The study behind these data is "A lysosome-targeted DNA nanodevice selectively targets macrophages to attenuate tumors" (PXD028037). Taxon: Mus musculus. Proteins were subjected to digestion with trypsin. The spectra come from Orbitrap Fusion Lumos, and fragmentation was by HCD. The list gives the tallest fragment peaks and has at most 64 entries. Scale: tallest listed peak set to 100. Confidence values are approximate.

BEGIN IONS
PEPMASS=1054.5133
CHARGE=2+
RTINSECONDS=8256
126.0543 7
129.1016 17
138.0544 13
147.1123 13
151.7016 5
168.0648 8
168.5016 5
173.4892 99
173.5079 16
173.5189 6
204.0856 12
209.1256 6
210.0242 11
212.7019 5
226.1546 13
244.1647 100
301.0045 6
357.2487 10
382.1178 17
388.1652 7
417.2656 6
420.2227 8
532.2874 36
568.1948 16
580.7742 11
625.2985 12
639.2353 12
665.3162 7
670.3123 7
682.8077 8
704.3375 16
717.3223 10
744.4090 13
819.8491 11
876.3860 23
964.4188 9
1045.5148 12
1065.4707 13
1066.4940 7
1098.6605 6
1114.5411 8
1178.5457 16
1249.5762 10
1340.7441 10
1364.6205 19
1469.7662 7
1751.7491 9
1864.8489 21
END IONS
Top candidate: RFLDGDEMTLADC[Carbamidomethyl]NLLPK
Assignment confidence: almost certain, 99%
Mods: carbamidomethylation on C13
Elemental formula: C90H146N24O30S2
Theoretical neutral mass: 2107.0078 Da
Precursor mass error: +2.0 ppm
Explained intensity: 56%
Bonds covered: 12 of 17
Source protein: Chloride intracellular channel protein 4 (Clic4, Q9QYB1)
Location: 177-194
Observed mass: 2107.012 Da
Marked peaks: 129.10 y1-H2O, 147.11 y1, 226.15 y2-H2O, 244.16 y2, 357.25 y3, 388.17 C[Carbamidomethyl]NL internal, 417.27 b3, 532.29 b4, 580.77 b10-H2O^2+, 625.30 b11^2+, 682.81 b12^2+, 704.34 b6, 744.41 y6, 819.85 b14^2+, 876.39 b15^2+, 964.42 b8, 1045.51 prec-H2O^2+, 1065.47 b9, 1178.55 b10, 1249.58 b11, 1364.62 b12, 1751.75 b15, 1864.85 b16